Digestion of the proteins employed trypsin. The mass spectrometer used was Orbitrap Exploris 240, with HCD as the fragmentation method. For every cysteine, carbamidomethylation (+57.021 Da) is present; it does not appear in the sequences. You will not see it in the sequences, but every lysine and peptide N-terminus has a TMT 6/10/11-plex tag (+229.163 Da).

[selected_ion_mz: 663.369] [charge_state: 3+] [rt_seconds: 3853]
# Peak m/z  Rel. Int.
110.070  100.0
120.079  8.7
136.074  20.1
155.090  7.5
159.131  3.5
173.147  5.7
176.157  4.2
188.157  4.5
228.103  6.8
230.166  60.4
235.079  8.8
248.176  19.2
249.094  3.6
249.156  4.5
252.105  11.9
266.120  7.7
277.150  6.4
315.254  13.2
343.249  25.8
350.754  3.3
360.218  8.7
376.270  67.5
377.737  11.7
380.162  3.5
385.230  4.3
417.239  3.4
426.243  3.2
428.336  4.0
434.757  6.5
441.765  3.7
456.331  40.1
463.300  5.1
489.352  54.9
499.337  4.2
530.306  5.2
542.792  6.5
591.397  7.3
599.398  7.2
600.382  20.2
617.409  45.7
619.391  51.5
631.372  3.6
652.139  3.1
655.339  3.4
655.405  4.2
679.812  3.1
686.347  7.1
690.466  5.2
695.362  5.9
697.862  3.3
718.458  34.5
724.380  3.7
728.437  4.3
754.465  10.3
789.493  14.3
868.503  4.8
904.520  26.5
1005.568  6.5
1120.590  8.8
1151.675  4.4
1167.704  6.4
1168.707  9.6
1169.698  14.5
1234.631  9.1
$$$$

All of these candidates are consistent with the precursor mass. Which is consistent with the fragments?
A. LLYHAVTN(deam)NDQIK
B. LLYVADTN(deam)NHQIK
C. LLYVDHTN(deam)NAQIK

Answer: B
b and y ions that find a matching peak: 7 for A, 18 for B and 8 for C.

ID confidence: high, 99%
Assigned peaks:
110.07 → imm(H)
136.07 → imm(Y)
230.17 → tag ion
249.16 → int(LY-CO)
252.11 → int(NH)
266.12 → int(HQ)
277.15 → int(LY)
315.25 → a1
343.25 → b1
376.27 → y1
377.74 → y4++
380.16 → int(NHQ)
426.24 → y5-NH3++
428.34 → a2
434.76 → y5++
456.33 → b2
489.35 → y2
542.79 → y7++
591.40 → a3
599.40 → y3-H2O
600.38 → y3-NH3
617.41 → y3
619.39 → b3
686.35 → b10++
690.47 → a4
718.46 → b4
754.47 → y4
789.49 → b5
868.50 → y5
904.52 → b6
1005.57 → b7
1120.59 → b8
1234.63 → b9